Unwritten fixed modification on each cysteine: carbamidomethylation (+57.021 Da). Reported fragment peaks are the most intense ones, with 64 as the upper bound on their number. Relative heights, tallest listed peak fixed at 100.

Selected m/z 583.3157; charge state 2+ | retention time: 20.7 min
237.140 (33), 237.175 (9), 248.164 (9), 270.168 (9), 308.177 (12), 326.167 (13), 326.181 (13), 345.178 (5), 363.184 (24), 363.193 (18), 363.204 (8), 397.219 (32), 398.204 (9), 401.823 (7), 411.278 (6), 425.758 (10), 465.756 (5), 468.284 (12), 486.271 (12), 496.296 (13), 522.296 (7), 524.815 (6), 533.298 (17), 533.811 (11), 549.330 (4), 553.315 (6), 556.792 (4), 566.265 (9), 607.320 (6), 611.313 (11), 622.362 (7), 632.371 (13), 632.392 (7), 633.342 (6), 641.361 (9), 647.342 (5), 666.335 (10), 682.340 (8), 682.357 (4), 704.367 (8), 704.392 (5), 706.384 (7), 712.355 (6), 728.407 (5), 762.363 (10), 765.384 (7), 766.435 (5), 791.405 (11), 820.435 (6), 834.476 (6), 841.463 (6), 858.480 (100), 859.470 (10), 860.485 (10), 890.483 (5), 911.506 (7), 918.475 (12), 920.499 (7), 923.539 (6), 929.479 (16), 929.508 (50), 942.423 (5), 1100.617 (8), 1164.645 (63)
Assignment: VHAPEVAVDTK (prob. 99%)
Theoretical neutral mass: 1164.6139 Da
Share of listed intensity explained: 38%
Bond coverage: 7 of 10
Observed mass: 1164.617 Da
Residues whose order the peaks leave open: V1-H2, P4-E5, T10-K11
Annotated peaks:
237.140 b(2)
248.164 y(2)
308.177 b(3)
345.178 y(3)-H2O
363.184 y(3)
533.298 y(5)
632.371 y(6)
633.342 b(6)
704.367 b(7)
858.480 y(8)
890.483 a(9)
911.506 y(9)-H2O
918.475 b(9)
929.508 y(9)

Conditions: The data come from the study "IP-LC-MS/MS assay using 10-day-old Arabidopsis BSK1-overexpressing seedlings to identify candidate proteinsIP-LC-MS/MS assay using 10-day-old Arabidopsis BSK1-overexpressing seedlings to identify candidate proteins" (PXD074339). The sample is from Arabidopsis thaliana. Sample details: material: seedlings; time: 10 days; extract: anti-GFP immunoprecipitation. Digest: trypsin. Peptides were fragmented with CID and the spectra were recorded on timsTOF Pro.